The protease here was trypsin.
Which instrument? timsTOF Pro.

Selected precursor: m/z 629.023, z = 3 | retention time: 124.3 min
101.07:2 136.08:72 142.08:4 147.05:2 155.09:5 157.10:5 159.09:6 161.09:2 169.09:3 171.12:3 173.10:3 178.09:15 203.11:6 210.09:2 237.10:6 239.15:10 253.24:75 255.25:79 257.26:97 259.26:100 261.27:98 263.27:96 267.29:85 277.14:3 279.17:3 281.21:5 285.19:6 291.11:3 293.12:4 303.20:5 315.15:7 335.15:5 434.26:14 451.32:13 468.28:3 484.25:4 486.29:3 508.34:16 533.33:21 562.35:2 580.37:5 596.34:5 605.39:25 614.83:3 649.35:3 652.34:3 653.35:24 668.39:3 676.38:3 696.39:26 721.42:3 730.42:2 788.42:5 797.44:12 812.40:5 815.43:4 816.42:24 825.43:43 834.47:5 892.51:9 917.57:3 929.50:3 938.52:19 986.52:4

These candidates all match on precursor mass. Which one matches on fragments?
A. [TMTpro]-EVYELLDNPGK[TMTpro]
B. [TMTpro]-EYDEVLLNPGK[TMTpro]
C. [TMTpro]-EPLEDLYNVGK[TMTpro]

Candidate A: [TMTpro]-EVYELLDNPGK[TMTpro]. Tally of matched b and y ions: 10 for A, 5 for B and 3 for C.

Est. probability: 99%
Fragment annotation: 451.32 [y1], 508.34 [y2], 605.39 [y3], 303.20 [y3^2], 834.47 [y5], 434.26 [b1], 533.33 [b2], 696.39 [b3], 825.43 [b4], 938.52 [b5], 668.39 [a3], 797.44 [a4], 136.08 [Y immonium]